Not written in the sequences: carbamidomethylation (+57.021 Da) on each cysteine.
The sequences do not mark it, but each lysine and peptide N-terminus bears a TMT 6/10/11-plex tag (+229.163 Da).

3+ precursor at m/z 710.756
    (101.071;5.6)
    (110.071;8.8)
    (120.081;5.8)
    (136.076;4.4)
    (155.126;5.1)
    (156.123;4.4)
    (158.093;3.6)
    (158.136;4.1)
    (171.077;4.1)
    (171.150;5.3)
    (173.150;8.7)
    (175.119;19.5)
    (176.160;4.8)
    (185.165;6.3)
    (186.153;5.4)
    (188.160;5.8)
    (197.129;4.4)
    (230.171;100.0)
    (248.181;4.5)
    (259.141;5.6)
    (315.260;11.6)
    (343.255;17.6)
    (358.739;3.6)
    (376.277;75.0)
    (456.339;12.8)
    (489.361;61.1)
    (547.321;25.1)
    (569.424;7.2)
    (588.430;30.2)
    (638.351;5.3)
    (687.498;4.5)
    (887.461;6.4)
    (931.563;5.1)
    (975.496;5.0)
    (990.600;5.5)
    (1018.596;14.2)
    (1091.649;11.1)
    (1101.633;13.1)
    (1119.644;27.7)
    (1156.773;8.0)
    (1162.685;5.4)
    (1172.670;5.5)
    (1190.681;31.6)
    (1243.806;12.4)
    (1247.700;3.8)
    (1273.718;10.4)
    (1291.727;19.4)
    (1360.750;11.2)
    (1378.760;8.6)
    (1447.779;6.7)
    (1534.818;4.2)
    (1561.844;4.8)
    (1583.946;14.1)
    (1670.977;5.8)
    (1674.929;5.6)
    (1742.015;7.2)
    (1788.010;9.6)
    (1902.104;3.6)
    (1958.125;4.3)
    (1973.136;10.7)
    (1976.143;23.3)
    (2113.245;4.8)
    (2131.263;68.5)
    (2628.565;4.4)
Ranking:
  ILITKESPQDSAITR: 0.99
Calculated mass: 2129.2462 Da
Share of listed intensity explained: 33%
Backbone bonds with an ion: 9 of 14
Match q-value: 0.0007
From protein: Rab GTPase-activating protein 1 (RABGAP1, Q9Y3P9)
Residues: 594-608
Precursor neutral mass: 2129.246 Da
Peak identities: 101.071 imm(Q), 158.093 y1-NH3, 175.119 y1, 230.171 whole tag, 259.141 y2-NH3, 315.260 a1, 343.255 b1, 456.339 b2, 547.321 y5, 569.424 b3, 887.461 y8, 1156.773 b6, 1243.806 b7, 1561.844 y12, 1583.946 b10, 1670.977 b11, 1674.929 y13, 1742.015 b12, 1788.010 y14

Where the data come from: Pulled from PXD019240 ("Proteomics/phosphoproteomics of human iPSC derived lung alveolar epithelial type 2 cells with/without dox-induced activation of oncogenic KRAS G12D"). The sample material stems from Homo sapiens. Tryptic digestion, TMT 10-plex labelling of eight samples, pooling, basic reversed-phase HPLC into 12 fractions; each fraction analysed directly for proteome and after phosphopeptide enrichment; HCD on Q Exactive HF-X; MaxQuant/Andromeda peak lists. Sample conditions: strain: iPSC line with NKX2-1 GFP and SFTPC tdTomato reporters; material: iPSC-derived alveolar epithelial type 2 cells; genotype: doxycycline-inducible KRAS G12D in AAVS1; extract: whole proteome; tmt mix: doxycycline vs vehicle. Proteins were cut into peptides with trypsin. Measurements were performed with Q Exactive HF-X as the instrument. Fragments with a clear isotope pattern were recalculated as singly charged ions.